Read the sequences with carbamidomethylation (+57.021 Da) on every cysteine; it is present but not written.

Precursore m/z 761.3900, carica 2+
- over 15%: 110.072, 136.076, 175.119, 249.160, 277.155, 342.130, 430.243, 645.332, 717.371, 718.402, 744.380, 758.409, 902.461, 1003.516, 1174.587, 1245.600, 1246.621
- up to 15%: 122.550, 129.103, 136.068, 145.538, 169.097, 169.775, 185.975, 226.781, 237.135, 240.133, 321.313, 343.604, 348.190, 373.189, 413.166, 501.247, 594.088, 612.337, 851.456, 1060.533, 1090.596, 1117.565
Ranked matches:
#1 IYAGGGTGSLSQPASR	99%
Modifications: none; Calculated monoisotopic mass: 1520.7583 Da; Precursor mass error: +4.7 ppm; Matched intensity: 63%; Cleavages seen: 10 of 15; Protein's organism: Homo sapiens; Residues the ladder does not order: I1-Y2, G8-S9, S11-Q12, P13-S15
What each peak is: 136.076 imm(Y); 169.097 int. PA; 175.119 y1; 249.160 a2; 277.155 b2; 348.190 b3; 430.243 y4; 501.247 b6-H2O; 645.332 y6; 758.409 y7; 902.461 y9; 1003.516 y10; 1060.533 y11; 1117.565 y12; 1174.587 y13; 1245.600 y14

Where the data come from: Sample origin: Homo sapiens. Sample details: strain: HEK293T; material: cells; method: Q Exactive, data-dependent MS/MS. Enzyme used for proteolysis: trypsin. The data were collected using HCD fragmentation.